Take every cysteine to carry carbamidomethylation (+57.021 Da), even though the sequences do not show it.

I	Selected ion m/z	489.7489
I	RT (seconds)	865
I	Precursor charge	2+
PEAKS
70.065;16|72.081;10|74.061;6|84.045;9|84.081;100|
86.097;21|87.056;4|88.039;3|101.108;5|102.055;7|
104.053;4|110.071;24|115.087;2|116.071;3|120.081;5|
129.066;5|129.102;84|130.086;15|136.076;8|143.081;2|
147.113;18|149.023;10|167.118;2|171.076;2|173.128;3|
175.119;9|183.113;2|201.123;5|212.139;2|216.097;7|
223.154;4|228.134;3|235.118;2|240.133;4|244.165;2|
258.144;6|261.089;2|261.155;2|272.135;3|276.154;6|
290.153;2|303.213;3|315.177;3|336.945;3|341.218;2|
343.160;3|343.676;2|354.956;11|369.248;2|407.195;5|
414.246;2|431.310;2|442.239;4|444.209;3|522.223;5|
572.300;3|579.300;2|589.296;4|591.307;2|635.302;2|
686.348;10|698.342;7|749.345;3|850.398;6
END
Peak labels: [(147.113, "y1"), (276.154, "y2"), (407.195, "y3"), (522.223, "y4"), (635.302, "y5"), (749.345, "y6"), (850.398, "y7"), (572.300, "b5"), (129.102, "y1-H2O"), (130.086, "y1-NH3"), (258.144, "y2-H2O"), (212.139, "b2-H2O"), (101.108, "a1"), (74.061, "imm T"), (84.045, "imm E-H2O"), (84.081, "imm K-NH3"), (86.097, "imm L/I"), (87.056, "imm N"), (88.039, "imm D"), (102.055, "imm E"), (104.053, "imm M")]
Sequences that fit:
  KTNIDMEK [high]
Mods: none
Precursor mass error: -2.0 ppm

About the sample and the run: The sample was prepared from Schistosoma mansoni. Recorded for this sample: material: male posterior third (back end); time: adult, 45 days after mouse infection; sex: male. Enzyme: trypsin.